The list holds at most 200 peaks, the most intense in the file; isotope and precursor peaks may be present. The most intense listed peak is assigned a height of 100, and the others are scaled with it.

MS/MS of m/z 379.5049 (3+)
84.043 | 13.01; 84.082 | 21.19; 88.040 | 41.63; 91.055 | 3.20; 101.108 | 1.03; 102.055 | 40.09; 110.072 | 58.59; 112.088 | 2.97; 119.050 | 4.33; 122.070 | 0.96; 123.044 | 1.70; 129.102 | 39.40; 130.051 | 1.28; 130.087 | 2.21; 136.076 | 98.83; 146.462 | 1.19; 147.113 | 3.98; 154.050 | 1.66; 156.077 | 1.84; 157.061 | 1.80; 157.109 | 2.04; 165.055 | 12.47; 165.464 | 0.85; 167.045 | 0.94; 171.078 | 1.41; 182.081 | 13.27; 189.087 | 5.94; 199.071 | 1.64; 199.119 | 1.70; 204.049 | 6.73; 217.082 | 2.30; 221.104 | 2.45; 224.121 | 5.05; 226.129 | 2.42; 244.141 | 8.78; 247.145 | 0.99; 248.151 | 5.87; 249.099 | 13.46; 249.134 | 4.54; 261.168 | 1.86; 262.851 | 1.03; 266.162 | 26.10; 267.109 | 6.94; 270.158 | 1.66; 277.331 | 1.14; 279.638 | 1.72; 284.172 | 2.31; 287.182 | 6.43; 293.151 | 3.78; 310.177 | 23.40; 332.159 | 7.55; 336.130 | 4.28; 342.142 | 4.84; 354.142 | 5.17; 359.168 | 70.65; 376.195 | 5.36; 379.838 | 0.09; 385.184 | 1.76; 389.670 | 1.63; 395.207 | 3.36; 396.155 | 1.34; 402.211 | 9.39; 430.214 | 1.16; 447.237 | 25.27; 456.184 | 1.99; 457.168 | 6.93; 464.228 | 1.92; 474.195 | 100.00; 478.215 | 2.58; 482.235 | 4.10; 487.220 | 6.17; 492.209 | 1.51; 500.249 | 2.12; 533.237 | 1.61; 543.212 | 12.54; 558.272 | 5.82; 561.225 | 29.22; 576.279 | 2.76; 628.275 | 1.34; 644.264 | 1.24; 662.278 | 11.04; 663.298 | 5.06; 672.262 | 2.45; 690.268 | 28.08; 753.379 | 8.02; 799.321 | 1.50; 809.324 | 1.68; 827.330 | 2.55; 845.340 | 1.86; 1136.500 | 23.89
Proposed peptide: RSDDSEHKY (confidence 99%)
Modified residues: none
Elemental formula: C46H69N15O19
Error: +3.0 ppm
Bonds covered: 7 of 8
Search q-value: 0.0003
Protein's organism: Homo sapiens
Peaks accounted for: 84.043 immonium E-H2O; 84.082 immonium K-NH3; 88.040 immonium D; 101.108 immonium K; 102.055 immonium E; 110.072 immonium H; 112.088 immonium R-NH3; 136.076 immonium Y; 182.081 y1; 189.087 internal-SE-CO; 199.071 internal-SE-H2O; 217.082 internal-SE; 224.121 y3^2; 226.129 b2-H2O; 244.141 b2; 249.099 internal-EH-H2O; 266.162 internal-HK; 267.109 internal-EH; 279.638 y4-H2O^2; 293.151 y2-NH3; 310.177 y2; 332.159 y5^2; 336.130 internal-SEH-H2O; 342.142 b3-NH3; 354.142 internal-SEH; 359.168 b3; 389.670 y6^2; 395.207 internal-EHK; 447.237 y3; 456.184 b4-H2O; 457.168 b4-NH3; 474.195 b4; 478.215 b8^2; 482.235 internal-SEHK; 543.212 b5-H2O; 558.272 y4-H2O; 561.225 b5; 576.279 y4; 662.278 a6; 672.262 b6-H2O; 690.268 b6; 809.324 b7-H2O; 827.330 b7; 1136.500 precursor

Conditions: The sample originates from Homo sapiens. Conditions of this sample: extract: MHC class I immunoprecipitated peptides. Enzyme: none (no digestion step). Spectra were acquired on orbitrap.